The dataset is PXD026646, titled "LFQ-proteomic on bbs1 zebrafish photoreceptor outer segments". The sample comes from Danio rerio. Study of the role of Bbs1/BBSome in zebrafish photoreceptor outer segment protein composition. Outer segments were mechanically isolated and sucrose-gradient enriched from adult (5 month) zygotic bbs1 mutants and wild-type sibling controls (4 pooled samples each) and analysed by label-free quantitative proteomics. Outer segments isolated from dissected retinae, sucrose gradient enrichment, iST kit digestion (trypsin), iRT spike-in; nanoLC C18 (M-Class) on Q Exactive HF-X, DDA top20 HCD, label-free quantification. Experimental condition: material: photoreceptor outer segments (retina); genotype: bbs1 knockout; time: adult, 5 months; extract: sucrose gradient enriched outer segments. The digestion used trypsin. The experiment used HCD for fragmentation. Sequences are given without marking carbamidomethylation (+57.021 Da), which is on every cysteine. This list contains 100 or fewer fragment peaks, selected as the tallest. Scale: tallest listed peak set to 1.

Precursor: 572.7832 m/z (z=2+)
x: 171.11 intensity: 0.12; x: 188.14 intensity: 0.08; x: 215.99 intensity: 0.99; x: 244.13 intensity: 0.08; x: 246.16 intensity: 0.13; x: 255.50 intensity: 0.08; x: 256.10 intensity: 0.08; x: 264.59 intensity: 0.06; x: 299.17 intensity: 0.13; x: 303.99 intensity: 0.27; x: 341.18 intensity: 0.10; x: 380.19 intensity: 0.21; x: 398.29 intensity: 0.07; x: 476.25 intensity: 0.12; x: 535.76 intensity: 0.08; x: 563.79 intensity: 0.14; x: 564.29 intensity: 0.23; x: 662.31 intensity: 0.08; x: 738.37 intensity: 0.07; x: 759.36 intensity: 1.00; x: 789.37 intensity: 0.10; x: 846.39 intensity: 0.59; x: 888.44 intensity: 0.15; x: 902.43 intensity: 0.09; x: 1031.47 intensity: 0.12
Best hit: LGQSPADTEAR
Confidence: 99%
Also possible: n/a
Theoretical neutral mass: 1143.5520 Da; Share of listed intensity explained: 48%; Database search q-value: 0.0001; Protein's organism: Danio rerio; Measured neutral mass: 1143.552 Da; Residues the ladder does not order: A6-D7, T8-E9, A10-R11
Annotation: {"b2": 171.11, "y2": 246.16, "b3": 299.17, "y7 2+": 380.19, "y4": 476.25, "y6": 662.31, "y7": 759.36, "y8": 846.39, "y10": 1031.47}